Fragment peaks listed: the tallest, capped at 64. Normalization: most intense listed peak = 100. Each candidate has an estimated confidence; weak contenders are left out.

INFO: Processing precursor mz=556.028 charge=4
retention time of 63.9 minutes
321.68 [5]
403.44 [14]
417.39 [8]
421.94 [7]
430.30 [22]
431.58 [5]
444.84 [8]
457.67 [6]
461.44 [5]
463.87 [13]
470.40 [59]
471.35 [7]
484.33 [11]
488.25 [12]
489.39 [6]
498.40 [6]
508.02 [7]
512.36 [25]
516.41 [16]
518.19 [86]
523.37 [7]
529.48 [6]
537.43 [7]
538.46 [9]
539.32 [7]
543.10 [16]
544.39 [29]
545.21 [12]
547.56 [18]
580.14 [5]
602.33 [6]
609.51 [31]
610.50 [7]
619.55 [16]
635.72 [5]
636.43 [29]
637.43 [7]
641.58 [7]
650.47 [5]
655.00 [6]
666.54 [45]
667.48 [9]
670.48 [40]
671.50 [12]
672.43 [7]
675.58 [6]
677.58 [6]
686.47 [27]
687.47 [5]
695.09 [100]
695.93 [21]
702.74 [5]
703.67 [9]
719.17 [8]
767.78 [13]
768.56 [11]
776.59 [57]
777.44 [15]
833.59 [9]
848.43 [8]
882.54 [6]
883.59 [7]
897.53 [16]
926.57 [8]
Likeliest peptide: LKELSVYGNDYPTHDGTGVR
Reliability: 99%
Explained intensity: 47%
Bonds covered: 7 of 19
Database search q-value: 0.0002
Species: Clostridioides difficile
Residues whose order the peaks leave open: K2-L4, S5-V6, D10-Y11, P12-R20
Labelled peaks:
m/z 695.09: y13(2+)
m/z 518.19: y14(3+)
m/z 470.40: y9(2+)
m/z 776.59: y14(2+)
m/z 666.54: y12(2+)
m/z 670.48: b6
m/z 609.51: y11(2+)
m/z 463.87: y13(3+)
m/z 671.50: b6 isotope
m/z 484.33: b4
m/z 833.59: b7
m/z 703.67: y19(3+)
m/z 444.84: y12(3+)

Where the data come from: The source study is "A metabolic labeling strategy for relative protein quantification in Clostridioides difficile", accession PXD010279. The material is from Clostridioides difficile 630. Sample details: strain: 630Δerm; material: cells; extract: cytosolic protein fraction; medium: brain heart infusion (BHI) complex medium; time: late exponential phase; internal standard: 15N-labelled cells grown on 15N-CDCM. The enzyme used for digestion was trypsin. The spectra come from LTQ Orbitrap Velos, and fragmentation was by CID. MS2 resolution: low (0.5 m/z tolerance).